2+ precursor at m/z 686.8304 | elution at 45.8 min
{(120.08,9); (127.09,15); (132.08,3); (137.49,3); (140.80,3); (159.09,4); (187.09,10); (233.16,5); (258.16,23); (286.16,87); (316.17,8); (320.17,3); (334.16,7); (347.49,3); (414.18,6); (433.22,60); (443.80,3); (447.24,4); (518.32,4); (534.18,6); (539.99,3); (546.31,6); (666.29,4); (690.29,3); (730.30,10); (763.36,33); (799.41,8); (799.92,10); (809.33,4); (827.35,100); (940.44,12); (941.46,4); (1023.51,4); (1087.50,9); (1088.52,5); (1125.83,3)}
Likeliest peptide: VWFLPPVC(+57.02)M(+15.99)AH, confident, 98%
Modifications: carbamidomethylation on C8 and oxidation on M9 | Elemental formula: C65H93N15O14S2 | Monoisotopic mass: 1371.6468 Da | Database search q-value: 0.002 | Protein match: Constitutive coactivator of PPAR-gamma-like protein 1 (FAM120A, Q9NZB2) | Position in protein: 136-146 | Neutral mass: 1371.646 Da | Termini: one end was not made by the enzyme | Order not shown by the fragments: V1-W2, P6-V7, C8-H11
Fragment ions:
120.08 imm. F
159.09 imm. W
258.16 a_2
286.16 b_2
334.16 internal WF
414.18 y_7++
433.22 b_3
447.24 internal WFL
534.18 y_4
546.31 b_4
730.30 y_6
763.36 y_7-CH4SO
827.35 y_7
940.44 y_8
1023.51 y_9-CH4SO
1087.50 y_9

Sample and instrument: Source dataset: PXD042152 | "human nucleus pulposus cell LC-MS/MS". The sample was obtained from Homo sapiens. Experimental condition: material: nucleus pulposus cells; treatment: antibody immunoprecipitation; extract: co-immunoprecipitate, SDS-PAGE in-gel digest. The proteins were cleaved with trypsin. Peptides were fragmented with HCD and the spectra were recorded on Q Exactive.